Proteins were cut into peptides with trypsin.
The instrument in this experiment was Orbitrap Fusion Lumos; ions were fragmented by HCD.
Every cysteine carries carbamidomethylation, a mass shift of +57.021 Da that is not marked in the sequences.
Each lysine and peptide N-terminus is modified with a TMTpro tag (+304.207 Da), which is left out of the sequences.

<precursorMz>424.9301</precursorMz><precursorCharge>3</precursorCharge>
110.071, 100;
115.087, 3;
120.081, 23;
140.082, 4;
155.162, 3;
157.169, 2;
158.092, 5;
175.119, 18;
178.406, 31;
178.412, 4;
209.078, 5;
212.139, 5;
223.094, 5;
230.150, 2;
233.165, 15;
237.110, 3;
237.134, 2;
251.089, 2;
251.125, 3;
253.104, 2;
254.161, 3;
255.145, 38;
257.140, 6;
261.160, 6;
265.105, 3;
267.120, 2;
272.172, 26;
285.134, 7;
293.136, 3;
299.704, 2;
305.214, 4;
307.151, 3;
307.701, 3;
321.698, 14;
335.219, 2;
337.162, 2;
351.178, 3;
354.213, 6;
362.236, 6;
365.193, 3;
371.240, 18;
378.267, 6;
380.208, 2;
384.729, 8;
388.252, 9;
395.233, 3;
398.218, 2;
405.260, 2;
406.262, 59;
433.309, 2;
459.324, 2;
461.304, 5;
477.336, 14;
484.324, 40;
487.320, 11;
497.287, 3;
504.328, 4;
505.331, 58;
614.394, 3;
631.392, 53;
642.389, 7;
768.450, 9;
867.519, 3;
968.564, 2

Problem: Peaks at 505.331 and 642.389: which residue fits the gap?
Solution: That is a gap of 137.058, so it matches histidine (H) (residue mass 137.059).

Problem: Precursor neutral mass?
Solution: 1271.768 Da, i.e. (m/z − 1.00728) × 3.

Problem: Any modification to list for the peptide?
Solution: Nope.

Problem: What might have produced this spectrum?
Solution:
- TVHFIVPR, near certain, 99%

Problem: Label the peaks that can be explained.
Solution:
* 110.071 = immonium H
* 406.262 = b(1)+
* 505.331 = b(2)+
* 631.392 = y(5)+
* 484.324 = y(4)+
* 255.145 = y(2)-NH3+
* 272.172 = y(2)+
* 120.081 = immonium F
* 175.119 = y(1)+
* 371.240 = y(3)+
* 233.165 = int. FI-CO
* 321.698 = b(3)++
* 477.336 = a(2)+
* 487.320 = b(2)-H2O+
* 768.450 = y(6)+
* 384.729 = y(6)++
* 642.389 = b(3)+
* 285.134 = int. HF
* 354.213 = y(3)-NH3+
* 378.267 = a(1)+
* 261.160 = int. FI
* 257.140 = int. HF-CO
* 158.092 = y(1)-NH3+
* 305.214 = cleaved tag
* 867.519 = y(7)+
* 614.394 = a(3)+
* 254.161 = y(2)-H2O+
* 395.233 = b(4)++
* 497.287 = int. VHFI
* 237.134 = int. VH
* 398.218 = int. HFI

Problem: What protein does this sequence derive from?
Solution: Phosphatidylinositol-3,5-bisphosphate 3-phosphatase MTMR6 (MTMR6, Q9Y217), residues 77 to 84.

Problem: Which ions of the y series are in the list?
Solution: y1, y2, y3, y4, y5, y6 and y7.

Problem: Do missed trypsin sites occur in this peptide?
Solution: No missed sites.

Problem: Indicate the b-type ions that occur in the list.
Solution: b1, b2, b3 and b4.